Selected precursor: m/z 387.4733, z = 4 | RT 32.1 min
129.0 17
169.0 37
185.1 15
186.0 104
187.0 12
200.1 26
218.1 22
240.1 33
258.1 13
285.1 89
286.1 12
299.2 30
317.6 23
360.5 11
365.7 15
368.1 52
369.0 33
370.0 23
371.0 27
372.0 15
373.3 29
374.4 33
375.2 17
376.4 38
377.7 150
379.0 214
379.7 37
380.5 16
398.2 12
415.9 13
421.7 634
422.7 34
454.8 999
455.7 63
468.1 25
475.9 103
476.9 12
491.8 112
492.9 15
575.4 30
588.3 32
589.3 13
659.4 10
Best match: GQVLAKPGSINPHTK
Est. probability: 50%
Alternatives: GQVIAKPGSINPHTK (50%)
I/L variants: identical fragment masses.
Observed mass: 1545.864 Da
Annotation (best match):
y13+++ 454.8
y12+++ 421.7
b2+ 186.0
y9++ 475.9
b3+ 285.1
b8++ 376.4
b2-NH3+ 169.0
y11++ 575.4

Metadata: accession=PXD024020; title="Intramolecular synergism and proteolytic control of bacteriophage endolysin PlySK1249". Species in the dataset: Streptococcus agalactiae FSL S3-026 and Streptococcus dysgalactiae subsp. equisimilis SK1249. Proteins were subjected to digestion with trypsin. Fragment m/z values are accurate only to about 0.5.